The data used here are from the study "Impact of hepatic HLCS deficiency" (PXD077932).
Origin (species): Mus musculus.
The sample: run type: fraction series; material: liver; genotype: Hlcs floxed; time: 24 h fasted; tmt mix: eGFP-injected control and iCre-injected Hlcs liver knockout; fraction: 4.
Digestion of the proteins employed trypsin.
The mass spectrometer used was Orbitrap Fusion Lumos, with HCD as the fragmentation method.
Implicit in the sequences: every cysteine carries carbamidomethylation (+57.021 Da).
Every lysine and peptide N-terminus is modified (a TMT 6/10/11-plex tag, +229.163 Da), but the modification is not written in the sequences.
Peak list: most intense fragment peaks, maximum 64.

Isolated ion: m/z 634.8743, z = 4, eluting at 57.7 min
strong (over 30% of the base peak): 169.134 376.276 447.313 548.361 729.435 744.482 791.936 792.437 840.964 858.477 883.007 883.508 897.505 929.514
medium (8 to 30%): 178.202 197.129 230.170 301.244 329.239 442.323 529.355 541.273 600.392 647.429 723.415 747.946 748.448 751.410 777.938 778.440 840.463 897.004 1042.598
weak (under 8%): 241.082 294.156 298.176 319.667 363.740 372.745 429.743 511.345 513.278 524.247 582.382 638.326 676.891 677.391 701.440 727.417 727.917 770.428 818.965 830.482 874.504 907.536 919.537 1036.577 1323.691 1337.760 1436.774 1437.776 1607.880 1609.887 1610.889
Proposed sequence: VISAEEALPGRTEPIPVTAK 0.99
Elemental formula: C108[13C]8H196N26[15N]2O34 | Calculated monoisotopic mass: 2535.4678 Da | Neutral mass: 2535.468 Da
Fragment assignments: 169.13: int. PV-CO, 197.13: int. PV, 230.17: intact tag, 298.18: int. PVT, 301.24: a1, 329.24: b1, 363.74: y5-H2O²⁺, 372.75: y5²⁺, 376.28: y1, 442.32: b2, 447.31: y2, 511.35: b3-H2O, 529.36: b3, 541.27: int. PGRTE, 548.36: y3, 582.38: b4-H2O, 600.39: b4, 638.33: int. PGRTEP, 647.43: y4, 676.89: b11²⁺, 677.39: b11²⁺+i, 701.44: a5, 727.42: b12²⁺, 727.92: b12²⁺+i, 729.44: b5, 744.48: y5, 747.95: y12²⁺, 748.45: y12²⁺+i, 791.94: b13²⁺, 792.44: b13²⁺+i, 830.48: a6, 840.46: b14²⁺, 840.96: b14²⁺+i, 858.48: b6, 897.00: b15²⁺, 897.51: b15²⁺+i, 929.51: b7, 1036.58: b18-H2O²⁺, 1042.60: b8